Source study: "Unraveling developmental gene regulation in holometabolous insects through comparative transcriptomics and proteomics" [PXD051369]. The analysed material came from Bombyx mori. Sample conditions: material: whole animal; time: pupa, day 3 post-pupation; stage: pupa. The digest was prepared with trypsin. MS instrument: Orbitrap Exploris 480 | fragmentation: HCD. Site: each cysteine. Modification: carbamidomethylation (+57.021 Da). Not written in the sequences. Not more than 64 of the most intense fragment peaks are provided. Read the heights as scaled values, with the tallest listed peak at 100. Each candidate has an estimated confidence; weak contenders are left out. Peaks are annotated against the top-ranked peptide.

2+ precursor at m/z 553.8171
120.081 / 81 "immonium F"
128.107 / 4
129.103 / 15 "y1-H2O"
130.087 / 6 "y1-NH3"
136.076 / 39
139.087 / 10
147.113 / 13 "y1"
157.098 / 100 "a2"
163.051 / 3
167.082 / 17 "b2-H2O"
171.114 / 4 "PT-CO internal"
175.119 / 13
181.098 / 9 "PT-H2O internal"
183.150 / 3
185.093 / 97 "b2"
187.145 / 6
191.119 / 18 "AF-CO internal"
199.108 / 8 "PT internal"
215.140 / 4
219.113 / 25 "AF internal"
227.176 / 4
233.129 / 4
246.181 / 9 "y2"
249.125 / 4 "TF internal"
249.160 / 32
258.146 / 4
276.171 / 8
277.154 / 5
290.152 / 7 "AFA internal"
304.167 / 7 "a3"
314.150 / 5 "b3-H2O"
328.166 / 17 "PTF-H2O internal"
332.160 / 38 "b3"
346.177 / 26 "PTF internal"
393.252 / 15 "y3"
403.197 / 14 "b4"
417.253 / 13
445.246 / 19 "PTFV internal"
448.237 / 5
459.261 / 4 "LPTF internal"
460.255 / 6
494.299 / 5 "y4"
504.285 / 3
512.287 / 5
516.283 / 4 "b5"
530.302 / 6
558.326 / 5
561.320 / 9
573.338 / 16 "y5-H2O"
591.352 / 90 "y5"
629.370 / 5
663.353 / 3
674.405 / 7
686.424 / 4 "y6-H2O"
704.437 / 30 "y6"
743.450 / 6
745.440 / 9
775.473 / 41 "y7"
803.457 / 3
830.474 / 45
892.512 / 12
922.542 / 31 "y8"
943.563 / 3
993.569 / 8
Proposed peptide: [+42.0106]-AAFALPTFVK
Confidence: 0.85
PTMs: acetylation on the N-terminus
Precursor mass error: +2.2 ppm
Precursor neutral mass: 1105.620 Da
Residues the ladder does not order: A1-A2